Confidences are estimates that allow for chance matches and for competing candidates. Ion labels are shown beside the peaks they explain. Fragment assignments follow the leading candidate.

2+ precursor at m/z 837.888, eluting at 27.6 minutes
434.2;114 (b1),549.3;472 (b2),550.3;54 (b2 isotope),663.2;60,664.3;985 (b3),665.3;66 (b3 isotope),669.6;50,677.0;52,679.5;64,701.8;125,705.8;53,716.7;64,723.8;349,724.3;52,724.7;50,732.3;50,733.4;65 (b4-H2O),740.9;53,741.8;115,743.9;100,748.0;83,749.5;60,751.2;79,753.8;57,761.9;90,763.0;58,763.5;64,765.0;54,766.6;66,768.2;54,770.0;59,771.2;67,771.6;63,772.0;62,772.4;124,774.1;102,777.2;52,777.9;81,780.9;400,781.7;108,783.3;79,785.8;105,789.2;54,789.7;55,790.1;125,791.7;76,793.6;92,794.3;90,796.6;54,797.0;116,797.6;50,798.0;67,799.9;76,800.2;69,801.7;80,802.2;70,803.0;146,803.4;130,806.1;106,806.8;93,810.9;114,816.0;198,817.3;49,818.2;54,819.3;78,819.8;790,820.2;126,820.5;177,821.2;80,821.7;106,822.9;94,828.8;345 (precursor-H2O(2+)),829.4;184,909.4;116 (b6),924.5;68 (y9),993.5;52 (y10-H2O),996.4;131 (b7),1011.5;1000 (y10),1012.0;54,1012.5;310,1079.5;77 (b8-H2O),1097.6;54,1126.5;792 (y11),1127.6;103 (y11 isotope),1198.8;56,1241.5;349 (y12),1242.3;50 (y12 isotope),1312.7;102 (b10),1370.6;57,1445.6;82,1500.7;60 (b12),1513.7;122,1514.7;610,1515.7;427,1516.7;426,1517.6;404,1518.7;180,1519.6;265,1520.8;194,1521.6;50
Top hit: (+304.21)-EDDSSASTSQSTR
ID confidence: secure
Modified residues: a TMTpro tag on the N-terminus | Intensity explained: 33% | Bonds covered: 8 of 12 | Species: Homo sapiens

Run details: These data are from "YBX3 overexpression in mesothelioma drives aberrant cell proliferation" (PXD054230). Sample from Homo sapiens. Proteins were subjected to digestion with trypsin. MS/MS on Orbitrap Fusion Lumos, fragmentation by CID. MS2 resolution: low (0.5 m/z tolerance).